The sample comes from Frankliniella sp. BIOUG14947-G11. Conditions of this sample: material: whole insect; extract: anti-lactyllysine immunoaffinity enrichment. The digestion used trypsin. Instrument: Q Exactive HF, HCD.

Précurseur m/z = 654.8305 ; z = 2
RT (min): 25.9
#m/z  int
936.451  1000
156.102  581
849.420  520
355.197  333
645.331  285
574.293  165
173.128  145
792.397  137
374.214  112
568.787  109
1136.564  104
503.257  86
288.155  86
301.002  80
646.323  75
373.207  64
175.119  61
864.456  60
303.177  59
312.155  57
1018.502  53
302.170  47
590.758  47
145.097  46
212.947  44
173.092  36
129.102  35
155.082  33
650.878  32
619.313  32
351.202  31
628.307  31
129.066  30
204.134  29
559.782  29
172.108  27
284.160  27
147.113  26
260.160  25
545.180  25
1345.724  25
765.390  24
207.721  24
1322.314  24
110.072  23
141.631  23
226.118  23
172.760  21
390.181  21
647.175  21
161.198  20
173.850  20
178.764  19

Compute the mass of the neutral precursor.
Using (m/z − 1.00728) × 2, the mass is 1307.646 Da.

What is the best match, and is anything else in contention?
ATK[Lactyl]SGFAAEAQR
Assignment confidence: 0.90

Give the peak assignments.
a2 (145.097), b2-H2O (155.082), b2 (173.092), y1 (175.119), K[Lactyl]S-CO internal (260.160), TK[Lactyl]-H2O internal (284.160), K[Lactyl]S internal (288.155), TK[Lactyl] internal (302.170), y2 (303.177), b3-H2O (355.197), b3 (373.207), y3 (374.214), y4 (503.257), y10-H2O 2+ (559.782), y10 2+ (568.787), y5 (574.293), y11 2+ (619.313), y6-NH3 (628.307), y6 (645.331), p-NH3 2+ (646.323), y7 (792.397), y8 (849.420), y9 (936.451), y10 (1136.564)

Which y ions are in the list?
y1, y2, y3, y4, y5, y6, y7, y8, y9, y10 and y11.

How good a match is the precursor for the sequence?
With a calculated m/z of 654.8308, the error comes to -0.4 ppm.